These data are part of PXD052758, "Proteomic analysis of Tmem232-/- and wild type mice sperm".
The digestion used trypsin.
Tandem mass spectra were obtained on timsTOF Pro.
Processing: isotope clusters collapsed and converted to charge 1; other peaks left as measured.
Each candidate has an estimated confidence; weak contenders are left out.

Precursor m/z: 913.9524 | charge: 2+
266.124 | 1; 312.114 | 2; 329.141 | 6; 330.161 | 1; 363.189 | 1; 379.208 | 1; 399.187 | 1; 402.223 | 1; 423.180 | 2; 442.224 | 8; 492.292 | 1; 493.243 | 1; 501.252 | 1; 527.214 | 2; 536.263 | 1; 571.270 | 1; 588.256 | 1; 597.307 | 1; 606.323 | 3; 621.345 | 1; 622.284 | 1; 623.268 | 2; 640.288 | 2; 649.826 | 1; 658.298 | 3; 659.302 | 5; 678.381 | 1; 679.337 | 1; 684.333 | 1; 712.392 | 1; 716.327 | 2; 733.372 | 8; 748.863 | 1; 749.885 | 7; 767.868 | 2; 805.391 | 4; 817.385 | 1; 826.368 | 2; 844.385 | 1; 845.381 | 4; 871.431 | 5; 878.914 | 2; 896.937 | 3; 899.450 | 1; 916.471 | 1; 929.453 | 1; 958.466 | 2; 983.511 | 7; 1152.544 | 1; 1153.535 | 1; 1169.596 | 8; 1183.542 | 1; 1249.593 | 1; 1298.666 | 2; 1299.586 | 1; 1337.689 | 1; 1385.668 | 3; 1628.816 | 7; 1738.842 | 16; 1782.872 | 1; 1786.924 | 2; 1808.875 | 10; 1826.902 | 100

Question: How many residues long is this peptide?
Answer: It has 15 residues.

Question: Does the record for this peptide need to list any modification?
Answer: The answer is no.

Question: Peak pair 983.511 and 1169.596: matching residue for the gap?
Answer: That is a gap of 186.085, so it matches tryptophan (W) (residue mass 186.079).

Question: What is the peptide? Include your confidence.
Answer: AQELSEWIHQLESEK, probability 99%

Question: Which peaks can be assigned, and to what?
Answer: y3 +SEK = 363.189, y6 +QLE = 733.372, y8 +IH = 983.511, y9 +W = 1169.596, y10 2+ +E = 649.826, y11 +S = 1385.668, y12 2+ +L = 749.885, b3 +AQE = 329.141, b4 +L = 442.224, b6 +SE = 658.298, b7 +W = 844.385, y11-H2O 2+ = 684.333, y13-H2O 2+ = 805.391, y14-NH3 = 1738.842, b3-NH3 = 312.114, b6-H2O = 640.288, b7-H2O = 826.368, b13-NH3 2+ = 767.868, p = 1826.902, IHQ internal = 379.208, IHQL internal = 492.292

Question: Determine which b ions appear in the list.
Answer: b3, b4, b6 and b7.

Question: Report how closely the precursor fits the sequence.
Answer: From the calculated m/z, 913.9496, an error of +3.1 ppm follows.

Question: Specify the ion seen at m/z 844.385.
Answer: m/z 844.385: b7, the first 7 residues (AQELSEW), charge 1+.